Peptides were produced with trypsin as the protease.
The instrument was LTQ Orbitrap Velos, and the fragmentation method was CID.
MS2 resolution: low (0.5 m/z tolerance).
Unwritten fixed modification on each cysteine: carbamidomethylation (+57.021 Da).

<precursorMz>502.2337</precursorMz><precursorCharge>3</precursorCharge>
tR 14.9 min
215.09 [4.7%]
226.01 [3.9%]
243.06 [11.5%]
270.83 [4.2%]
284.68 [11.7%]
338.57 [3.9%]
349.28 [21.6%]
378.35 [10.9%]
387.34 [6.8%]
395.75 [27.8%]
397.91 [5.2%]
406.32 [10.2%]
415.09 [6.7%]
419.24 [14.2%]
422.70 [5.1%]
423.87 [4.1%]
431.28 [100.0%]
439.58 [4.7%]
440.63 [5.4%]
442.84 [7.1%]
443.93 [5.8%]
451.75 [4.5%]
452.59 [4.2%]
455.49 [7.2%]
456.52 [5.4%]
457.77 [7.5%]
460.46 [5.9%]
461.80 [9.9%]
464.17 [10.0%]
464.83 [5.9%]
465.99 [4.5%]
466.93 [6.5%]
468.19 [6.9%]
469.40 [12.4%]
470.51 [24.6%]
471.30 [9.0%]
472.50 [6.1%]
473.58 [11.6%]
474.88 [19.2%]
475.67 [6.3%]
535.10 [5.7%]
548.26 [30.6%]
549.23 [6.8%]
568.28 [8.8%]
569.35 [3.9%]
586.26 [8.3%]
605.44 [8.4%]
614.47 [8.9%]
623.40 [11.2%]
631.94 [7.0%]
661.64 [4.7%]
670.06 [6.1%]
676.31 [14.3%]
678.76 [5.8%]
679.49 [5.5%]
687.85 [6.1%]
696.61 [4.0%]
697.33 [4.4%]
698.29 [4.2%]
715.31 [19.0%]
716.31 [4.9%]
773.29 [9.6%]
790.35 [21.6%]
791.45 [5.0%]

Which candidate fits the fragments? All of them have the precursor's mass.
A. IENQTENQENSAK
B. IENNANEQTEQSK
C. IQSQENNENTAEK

A, which is IENQTENQENSAK. b and y ions matched in the spectrum: 12 for A, 4 for B and 4 for C.

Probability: 99%
Marked peaks:
548.26  y5
395.75  y7(2+)
349.28  b6-H2O(2+)
790.35  y7
715.31  b6
676.31  y6
419.24  y4
243.06  b2
406.32  b7-H2O(2+)
773.29  y7-NH3
568.28  b5-H2O
586.26  b5
631.94  y11(2+)
468.19  b4-NH3
549.23  y5 13C
791.45  y7 13C
716.31  b6 13C
215.09  a2
697.33  b6-H2O
569.35  b5-H2O 13C